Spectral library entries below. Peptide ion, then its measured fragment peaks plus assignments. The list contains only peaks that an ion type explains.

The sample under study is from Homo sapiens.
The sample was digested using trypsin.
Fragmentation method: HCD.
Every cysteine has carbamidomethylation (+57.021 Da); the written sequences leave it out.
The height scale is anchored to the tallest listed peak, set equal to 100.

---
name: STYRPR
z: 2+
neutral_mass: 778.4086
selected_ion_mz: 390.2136
mz: [112.088, 136.077, 157.110, 158.093, 161.093, 171.077, 175.120, 189.088, 237.124, 247.108, 254.163, 255.146, 265.121, 272.173, 287.660, 296.173, 320.175, 334.141, 337.692, 338.185, 346.698, 381.208, 381.705, 411.249, 428.275, 480.261, 508.255, 574.313, 591.339, 605.308, 675.363, 692.394]
int: [10, 22, 1, 2, 33, 5, 25, 25, 9, 2, 5, 11, 1, 40, 9, 16, 2, 4, 3, 12, 16, 30, 22, 26, 4, 4, 16, 100, 10, 6, 16, 2]
ann: ["imm R-NH3", "imm Y", "y1-H2O", "y1-NH3", "a2", "b2-H2O", "y1", "b2", "int TY-CO", "int TY-H2O", "y2-H2O", "y2-NH3", "int TY", "y2", "y4-NH3 2+", "y4 2+", "int YR", "b3-H2O", "y5-H2O 2+", "y5-NH3 2+", "y5 2+", "precursor-H2O 2+", "precursor-NH3 2+", "y3-NH3", "y3", "a4", "b4", "y4-NH3", "y4", "b5", "y5-NH3", "y5"]
Assignment confidence: very high

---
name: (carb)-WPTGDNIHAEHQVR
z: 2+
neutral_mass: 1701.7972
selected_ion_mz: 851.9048
mz: [230.092, 274.187, 371.155, 402.246, 438.725, 485.198, 539.303, 552.286, 598.281, 629.301, 638.312, 668.347, 679.829, 688.835, 728.356, 728.853, 737.361, 739.382, 810.343, 843.389, 876.441, 964.432, 989.526, 1103.565, 1275.614, 1376.659, 1473.720]
int: [3, 2, 3, 3, 2, 2, 9, 5, 5, 2, 8, 9, 4, 6, 7, 10, 100, 13, 1, 21, 21, 1, 4, 6, 5, 6, 4]
ann: ["b1", "y2", "int PTGD", "y3", "y7 2+", "int PTGDN", "y4", "y9 2+", "int PTGDNI", "y11-H2O 2+", "y11 2+", "y5", "y12-H2O 2+", "y12 2+", "y13-H2O 2+", "y13-NH3 2+", "y13 2+", "y6", "b7-NH3", "precursor-NH3 2+", "y7", "b8", "y8", "y9", "y11", "y12", "y13"]
Assignment confidence: very high

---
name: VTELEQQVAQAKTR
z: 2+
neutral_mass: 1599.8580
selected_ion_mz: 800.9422
mz: [173.130, 175.121, 183.115, 201.125, 231.100, 243.134, 276.168, 312.157, 330.169, 344.185, 404.264, 443.253, 475.302, 554.288, 570.816, 571.304, 572.293, 579.818, 580.319, 603.366, 636.362, 636.865, 674.403, 691.880, 700.883, 701.383, 751.409, 773.468, 791.936, 901.528, 1012.569, 1029.586, 1141.615, 1271.715]
int: [10, 14, 24, 9, 6, 8, 32, 60, 38, 10, 24, 13, 37, 8, 7, 10, 9, 9, 10, 41, 24, 25, 100, 9, 21, 29, 14, 91, 13, 66, 13, 94, 10, 12]
ann: ["a2", "y1", "b2-H2O", "b2", "int TE", "int EL", "y2", "b3-H2O", "b3", "int TEL", "y3", "b4", "y4", "b5-H2O", "y10-H2O 2+", "y10-NH3 2+", "b5", "y10 2+", "y10 2+ M+1", "y5", "y11 2+", "y11 2+ M+1", "y6", "y12-H2O 2+", "y12 2+", "y12 2+ M+1", "y13 2+", "y7", "precursor-H2O 2+", "y8", "y9-NH3", "y9", "y10-NH3", "y11"]
Assignment confidence: very high

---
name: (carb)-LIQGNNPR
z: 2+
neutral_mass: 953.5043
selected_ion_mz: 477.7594
mz: [70.066, 84.045, 86.097, 87.056, 101.072, 112.088, 129.102, 157.097, 158.092, 175.119, 186.087, 242.150, 242.186, 255.145, 270.181, 272.172, 300.130, 326.145, 343.173, 369.188, 386.215, 414.173, 500.258, 540.252, 557.279, 668.311, 685.338, 798.422]
int: [18, 5, 100, 1, 9, 2, 49, 35, 1, 11, 1, 5, 2, 9, 4, 17, 1, 3, 2, 3, 2, 1, 4, 2, 38, 14, 34, 7]
ann: ["imm P", "imm Q-NH3", "imm L/I", "imm N", "imm Q", "imm R-NH3", "a1", "b1", "y1-NH3", "y1", "int QG", "int IQ", "a2", "y2-NH3", "b2", "y2", "int QGN", "int NNP", "y6 2+", "y3-NH3", "y3", "int QGNN", "y4", "y5-NH3", "y5", "y6-NH3", "y6", "y7"]
Assignment confidence: very high